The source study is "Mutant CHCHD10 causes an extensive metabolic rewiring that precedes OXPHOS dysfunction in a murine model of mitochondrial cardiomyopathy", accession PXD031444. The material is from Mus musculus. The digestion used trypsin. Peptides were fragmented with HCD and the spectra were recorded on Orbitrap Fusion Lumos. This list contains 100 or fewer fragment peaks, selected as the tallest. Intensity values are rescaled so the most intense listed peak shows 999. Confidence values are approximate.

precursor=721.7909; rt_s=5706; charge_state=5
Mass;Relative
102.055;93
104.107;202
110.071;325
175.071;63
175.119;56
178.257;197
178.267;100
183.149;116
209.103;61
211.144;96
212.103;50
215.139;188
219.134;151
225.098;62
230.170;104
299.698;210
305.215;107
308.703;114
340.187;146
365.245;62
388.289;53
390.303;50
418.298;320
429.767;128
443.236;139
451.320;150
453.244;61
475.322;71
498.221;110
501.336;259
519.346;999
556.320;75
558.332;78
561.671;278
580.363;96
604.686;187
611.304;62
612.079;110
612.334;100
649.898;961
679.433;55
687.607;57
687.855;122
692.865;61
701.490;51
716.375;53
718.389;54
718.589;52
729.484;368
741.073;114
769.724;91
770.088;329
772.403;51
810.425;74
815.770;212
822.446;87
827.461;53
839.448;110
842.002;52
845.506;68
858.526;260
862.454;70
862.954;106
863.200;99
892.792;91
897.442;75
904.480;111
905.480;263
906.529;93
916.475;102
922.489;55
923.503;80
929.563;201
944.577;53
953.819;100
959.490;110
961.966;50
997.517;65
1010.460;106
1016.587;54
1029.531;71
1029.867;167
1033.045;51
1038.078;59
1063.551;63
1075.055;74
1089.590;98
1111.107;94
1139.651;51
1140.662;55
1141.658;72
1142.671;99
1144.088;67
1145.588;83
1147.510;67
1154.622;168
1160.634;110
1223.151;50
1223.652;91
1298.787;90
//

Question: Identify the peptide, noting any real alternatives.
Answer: [TMTpro]-LTPLEAC[Carbamidomethyl]AHSFFDELRDPNVK[TMTpro]LPNGR (firm, 99%)

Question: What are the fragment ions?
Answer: b2 519.346 | y9^2 649.898 | b4 729.484 | y17^3 770.088 | immonium H 110.071 | b1 418.298 | y12^3 561.671 | b5 858.526 | b2-18 501.336 | y18^3 815.770 | b6 929.563 | y13^3 604.686 | y17^2 1154.622 | y24^3 13C 1029.867 | int PLE 340.187 | y4 443.236 | int PL-28 183.149 | y16^3 741.073 | b8 1160.634 | y19^3 839.448 | y22^3 959.490 | tag ion 305.215 | y21^3 916.475 | b7 1089.590 | int PL 211.144 | y16^2 1111.107 | immonium E 102.055 | y13^2 906.529 | y18^2 13C 1223.652 | b17^3 769.724 | y20^3 892.792 | y9 1298.787 | y5 556.320 | b13^2 897.442 | y24^3 1029.531 | int HS 225.098 | b10^2 692.865 | int AH 209.103 | y1 175.119 | precursor-17^5 718.389 | precursor-17^5 13C 718.589 | y12^2 842.002 | a4 701.490 | int PN 212.103 | y18^2 1223.151 | b14^2 961.966 | a1 390.303

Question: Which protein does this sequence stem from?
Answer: Glycogen synthase kinase-3 beta (Gsk3b, Q9WV60), residues 329 to 354.

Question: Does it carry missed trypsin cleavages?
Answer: After R16 and K21; 2 in total.

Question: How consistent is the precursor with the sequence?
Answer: Theoretical m/z = 721.7896, thus error = +1.8 ppm.

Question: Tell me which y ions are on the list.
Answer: y1, y4, y5, y9, y12, y13, y16, y17, y18, y19, y20, y21, y22 and y24.